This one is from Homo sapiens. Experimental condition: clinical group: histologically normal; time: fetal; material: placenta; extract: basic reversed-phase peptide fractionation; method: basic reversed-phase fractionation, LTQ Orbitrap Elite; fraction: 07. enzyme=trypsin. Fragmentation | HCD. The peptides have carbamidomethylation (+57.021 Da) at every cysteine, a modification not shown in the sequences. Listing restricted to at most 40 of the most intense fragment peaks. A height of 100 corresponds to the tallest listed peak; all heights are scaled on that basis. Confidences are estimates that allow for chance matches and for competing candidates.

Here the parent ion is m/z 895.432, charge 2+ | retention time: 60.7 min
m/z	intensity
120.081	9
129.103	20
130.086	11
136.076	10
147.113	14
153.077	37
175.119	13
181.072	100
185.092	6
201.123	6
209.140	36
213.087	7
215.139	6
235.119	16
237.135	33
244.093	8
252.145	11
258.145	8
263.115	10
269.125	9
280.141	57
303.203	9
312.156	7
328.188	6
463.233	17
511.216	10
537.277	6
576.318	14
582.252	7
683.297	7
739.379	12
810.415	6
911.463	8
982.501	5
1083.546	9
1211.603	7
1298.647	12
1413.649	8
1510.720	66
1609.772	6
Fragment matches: 147.113 [y1], 303.203 [y3], 463.233 [y4], 576.318 [y5], 739.379 [y6], 810.415 [y7], 911.463 [y8], 982.501 [y9], 1083.546 [y10], 1211.603 [y12], 1298.647 [y13], 1413.649 [y14], 1510.720 [y15], 1609.772 [y16], 181.072 [b1], 280.141 [b2], 129.103 [y1-H2O], 130.086 [y1-NH3], 153.077 [a1], 252.145 [a2], 185.092 [int. PD-CO], 213.087 [int. PD], 312.156 [int. VPD], 136.076 [imm(Y)]
Rank 1: [+43.0058]-HVPDSGATATAYLCGVK 99%
Mods: carbamylation on the N-terminus
Molecular formula: C76H120N22O26S
Matched intensity: 71%
Cleavages seen: 14 of 16
Measured neutral mass: 1788.849 Da
Residues whose order the peaks leave open: G6-A7, G15-V16